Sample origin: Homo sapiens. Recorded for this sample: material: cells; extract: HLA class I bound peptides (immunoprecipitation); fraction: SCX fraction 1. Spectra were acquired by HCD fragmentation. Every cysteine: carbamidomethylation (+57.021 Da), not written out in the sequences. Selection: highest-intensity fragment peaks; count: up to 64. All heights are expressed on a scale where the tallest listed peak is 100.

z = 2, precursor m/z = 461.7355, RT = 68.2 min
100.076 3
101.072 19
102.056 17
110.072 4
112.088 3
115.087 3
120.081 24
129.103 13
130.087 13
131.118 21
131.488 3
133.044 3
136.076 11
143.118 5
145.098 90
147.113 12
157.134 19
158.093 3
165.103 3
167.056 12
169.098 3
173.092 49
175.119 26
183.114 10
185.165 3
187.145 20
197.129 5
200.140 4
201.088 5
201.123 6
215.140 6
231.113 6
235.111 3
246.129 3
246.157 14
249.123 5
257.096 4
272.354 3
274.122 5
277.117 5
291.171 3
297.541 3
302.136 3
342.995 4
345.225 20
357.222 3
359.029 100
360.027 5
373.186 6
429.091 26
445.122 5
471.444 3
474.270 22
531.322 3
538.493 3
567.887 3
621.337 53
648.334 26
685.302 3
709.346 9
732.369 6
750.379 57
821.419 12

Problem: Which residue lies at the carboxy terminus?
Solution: That is arginine (R).

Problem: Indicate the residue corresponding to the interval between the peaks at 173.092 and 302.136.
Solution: The match is glutamate (E): gap 129.044, residue mass 129.043.

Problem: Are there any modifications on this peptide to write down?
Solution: Yes - deamidation on Q5.

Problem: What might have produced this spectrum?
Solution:
1) TAEFQ(+0.98)VAR, probability 99%

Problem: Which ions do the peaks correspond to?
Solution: 102.056 is E immonium, 112.088 is R-NH3 immonium, 120.081 is F immonium, 145.098 is a2+, 158.093 is y1-NH3+, 173.092 is b2+, 175.119 is y1+, 201.088 is internal AE, 246.157 is y2+, 249.123 is internal EF-CO, 277.117 is internal EF, 302.136 is b3+, 345.225 is y3+, 474.270 is y4+, 621.337 is y5+, 732.369 is y6-H2O+, 750.379 is y6+, 821.419 is y7+

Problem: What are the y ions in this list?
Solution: y1, y2, y3, y4, y5, y6 and y7.

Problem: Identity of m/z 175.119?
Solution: The peak at m/z 175.119 is assigned to y1+, which represents the last residue (R), charge 1+.

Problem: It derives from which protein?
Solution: Phenylalanine--tRNA ligase beta subunit (FARSB, Q9NSD9), residues 444 to 451.

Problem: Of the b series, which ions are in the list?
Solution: b2 and b3.